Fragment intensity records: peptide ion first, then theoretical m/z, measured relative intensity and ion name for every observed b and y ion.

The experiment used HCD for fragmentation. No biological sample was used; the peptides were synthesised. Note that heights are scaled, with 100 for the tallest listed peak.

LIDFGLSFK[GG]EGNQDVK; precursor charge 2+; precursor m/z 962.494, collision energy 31
m/z 147.11 | int 19 | label y(1)
m/z 227.18 | int 26 | label b(2)
m/z 246.18 | int 29 | label y(2)
m/z 342.20 | int 50 | label b(3)
m/z 361.21 | int 14 | label y(3)
m/z 546.29 | int 40 | label b(5)
m/z 633.31 | int 18 | label y(10) 2+
m/z 660.33 | int 43 | label y(6)
m/z 718.36 | int 14 | label y(12) 2+
m/z 789.37 | int 52 | label y(7)
m/z 791.90 | int 26 | label y(13) 2+
m/z 849.41 | int 34 | label y(14) 2+
m/z 905.95 | int 14 | label y(15) 2+
m/z 1031.51 | int 56 | label y(8)
m/z 1178.58 | int 48 | label y(9)
m/z 1265.61 | int 100 | label y(10)
m/z 1435.72 | int 46 | label y(12)

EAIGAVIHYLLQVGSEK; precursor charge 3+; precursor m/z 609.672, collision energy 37
m/z 147.11 | int 30 | label y(1)
m/z 201.09 | int 74 | label b(2)
m/z 276.16 | int 18 | label y(2)
m/z 314.17 | int 2 | label b(3)
m/z 363.19 | int 25 | label y(3)
m/z 420.21 | int 84 | label y(4)
m/z 519.28 | int 66 | label y(5)
m/z 587.32 | int 100 | label y(10) 2+
m/z 643.86 | int 15 | label y(11) 2+
m/z 647.34 | int 37 | label y(6)
m/z 693.39 | int 8 | label y(12) 2+
m/z 728.91 | int 10 | label y(13) 2+
m/z 757.42 | int 47 | label y(14) 2+
m/z 760.42 | int 53 | label y(7)
m/z 813.96 | int 7 | label y(15) 2+
m/z 849.48 | int 2 | label y(16) 2+
m/z 873.50 | int 59 | label y(8)
m/z 1036.57 | int 86 | label y(9)
m/z 1173.63 | int 53 | label y(10)
m/z 1286.71 | int 11 | label y(11)
m/z 1385.78 | int 1 | label y(12)

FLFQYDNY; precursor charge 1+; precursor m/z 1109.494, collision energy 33
m/z 182.08 | int 2 | label y(1)
m/z 261.16 | int 100 | label b(2)
m/z 296.12 | int 11 | label y(2)
m/z 408.23 | int 29 | label b(3)
m/z 411.15 | int 4 | label y(3)
m/z 536.29 | int 19 | label b(4)
m/z 574.21 | int 6 | label y(4)
m/z 699.35 | int 7 | label b(5)
m/z 702.27 | int 3 | label y(5)